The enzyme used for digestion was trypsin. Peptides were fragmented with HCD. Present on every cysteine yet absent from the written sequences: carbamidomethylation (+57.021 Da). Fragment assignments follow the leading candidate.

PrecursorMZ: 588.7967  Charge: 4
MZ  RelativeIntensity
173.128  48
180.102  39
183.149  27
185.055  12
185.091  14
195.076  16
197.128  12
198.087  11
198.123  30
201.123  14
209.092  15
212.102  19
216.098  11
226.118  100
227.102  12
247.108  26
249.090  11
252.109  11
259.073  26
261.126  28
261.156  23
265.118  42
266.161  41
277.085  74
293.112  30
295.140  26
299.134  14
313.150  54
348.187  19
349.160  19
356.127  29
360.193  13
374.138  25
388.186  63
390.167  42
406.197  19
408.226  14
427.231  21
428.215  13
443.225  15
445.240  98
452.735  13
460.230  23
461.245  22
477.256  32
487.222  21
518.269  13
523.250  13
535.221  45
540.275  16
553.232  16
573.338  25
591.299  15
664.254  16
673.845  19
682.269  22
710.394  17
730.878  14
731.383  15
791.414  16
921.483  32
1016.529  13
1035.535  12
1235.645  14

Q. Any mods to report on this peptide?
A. Yes (oxidation on M4).

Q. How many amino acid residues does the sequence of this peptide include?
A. A total of 20 residues.

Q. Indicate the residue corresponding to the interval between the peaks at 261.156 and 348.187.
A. The peaks are 87.031 apart, matching serine (S) with residue mass 87.032.

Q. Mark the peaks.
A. 261.156 [y2], 348.187 [y3], 445.240 [y4], 573.338 [y5], 710.394 [y6], 921.483 [y8], 461.245 [y8^2], 1035.535 [y9], 518.269 [y9^2], 1235.645 [y11], 730.878 [y13^2], 293.112 [b2], 406.197 [b3], 553.232 [b4], 682.269 [b5], 427.231 [y4-18], 428.215 [y4-17], 452.735 [y8-17^2], 673.845 [y12-17^2], 388.186 [b3-18], 535.221 [b4-18], 664.254 [b5-18], 265.118 [a2], 295.140 [int(PQS-18)], 299.134 [int(PSN)], 313.150 [int(PQS)], 349.160 [int(PNH)], 356.127 [int(M[+15.9949]EP-18)], 374.138 [int(M[+15.9949]EP)], 390.167 [int(LM[+15.9949]E)], 443.225 [int(QSIN)], 477.256 [int(PNHK)], 487.222 [int(LM[+15.9949]EP)], 540.275 [int(PQSIN)], 731.383 [y13^2 M+1]

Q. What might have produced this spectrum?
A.
1) EYLM[+15.9949]EPLPQSINPNHKPSNK - 99%